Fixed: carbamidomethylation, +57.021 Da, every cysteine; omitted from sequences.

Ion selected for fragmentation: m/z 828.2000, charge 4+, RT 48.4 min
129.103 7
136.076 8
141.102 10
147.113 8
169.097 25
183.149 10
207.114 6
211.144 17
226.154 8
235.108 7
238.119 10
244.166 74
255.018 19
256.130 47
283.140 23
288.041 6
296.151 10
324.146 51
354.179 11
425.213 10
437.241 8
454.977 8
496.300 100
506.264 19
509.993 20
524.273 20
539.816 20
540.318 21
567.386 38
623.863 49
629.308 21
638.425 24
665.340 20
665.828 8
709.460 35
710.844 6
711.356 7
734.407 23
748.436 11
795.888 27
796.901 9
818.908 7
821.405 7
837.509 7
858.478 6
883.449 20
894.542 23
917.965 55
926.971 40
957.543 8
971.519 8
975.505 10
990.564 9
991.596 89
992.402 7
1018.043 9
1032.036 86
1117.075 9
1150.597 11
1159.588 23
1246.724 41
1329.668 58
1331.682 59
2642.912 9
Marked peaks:
* 129.103 = b2^2
* 141.102 = int(PA-CO)
* 147.113 = y1
* 169.097 = int(PA)
* 183.149 = int(PI-CO)
* 211.144 = int(PI)
* 226.154 = y2-H2O
* 238.119 = int(PAS-H2O)
* 244.166 = y2
* 256.130 = int(PAS)
* 283.140 = int(PGQ)
* 354.179 = int(PGQA)
* 425.213 = int(PGQAA)
* 437.241 = int(PPEL)
* 496.300 = y10^2
* 524.273 = int(PPELS)
* 539.816 = y11^2
* 540.318 = y11^2 M+1
* 567.386 = y5
* 623.863 = y13^2
* 638.425 = y6
* 665.340 = b13^2
* 709.460 = y7
* 837.509 = y8
* 858.478 = b9
* 883.449 = b17^2
* 894.542 = y9
* 917.965 = b18-H2O^2
* 926.971 = b18^2
* 957.543 = b10
* 975.505 = b19^2
* 990.564 = y20^2
* 991.596 = y10
* 1032.036 = b20^2
* 1150.597 = b23-H2O^2
* 1159.588 = b23^2
* 1246.724 = y13
* 1329.668 = b13
Best candidate: KKVSASAEGVQEDPPELSPIPASPGQAAPLLPK at M+1
P(correct): 90%
Modifications: none; Formula: C147H242N38O48; Theoretical neutral mass: 3307.7664 Da; Bonds covered: 17 of 32; Taxon: Homo sapiens; Order taken from the database: V3-G9, Q11-D13, P14-L17, P21-A22, P29-L31

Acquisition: This one is from Homo sapiens. The proteins had been digested by trypsin. Fragmentation type: HCD.